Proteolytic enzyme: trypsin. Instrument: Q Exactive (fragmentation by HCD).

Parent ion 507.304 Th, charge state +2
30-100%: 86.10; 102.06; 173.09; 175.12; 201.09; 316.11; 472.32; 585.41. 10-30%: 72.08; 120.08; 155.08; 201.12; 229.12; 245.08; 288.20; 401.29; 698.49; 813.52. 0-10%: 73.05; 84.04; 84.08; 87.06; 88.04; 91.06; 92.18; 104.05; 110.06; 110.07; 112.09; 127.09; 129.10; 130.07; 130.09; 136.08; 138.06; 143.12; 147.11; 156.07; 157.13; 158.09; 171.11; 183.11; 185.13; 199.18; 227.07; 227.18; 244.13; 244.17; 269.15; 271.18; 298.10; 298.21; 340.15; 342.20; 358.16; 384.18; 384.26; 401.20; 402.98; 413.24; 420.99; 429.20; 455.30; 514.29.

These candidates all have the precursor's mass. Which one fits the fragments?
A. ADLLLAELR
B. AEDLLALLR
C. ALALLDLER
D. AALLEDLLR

AEDLLALLR, listed as B. Matched ions (b and y): 3 for A, 10 for B, 2 for C and 3 for D.

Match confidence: secure
Matched peaks: 84.04: immonium E-H2O | 86.10: immonium L/I | 88.04: immonium D | 102.06: immonium E | 112.09: immonium R-NH3 | 157.13: int LA-CO | 158.09: y1-NH3 | 173.09: a2 | 175.12: y1 | 185.13: int LA | 199.18: int LL-CO | 201.09: b2 | 201.12: int DL-CO | 227.07: int ED-H2O | 227.18: int LL | 229.12: int DL | 245.08: int ED | 271.18: y2-NH3 | 288.20: y2 | 298.10: b3-H2O | 298.21: int LLA | 316.11: b3 | 340.15: int EDL-H2O | 342.20: int DLL | 358.16: int EDL | 384.26: y3-NH3 | 401.20: a4 | 401.29: y3 | 413.24: int DLLA | 429.20: b4 | 455.30: y4-NH3 | 472.32: y4 | 585.41: y5 | 698.49: y6 | 813.52: y7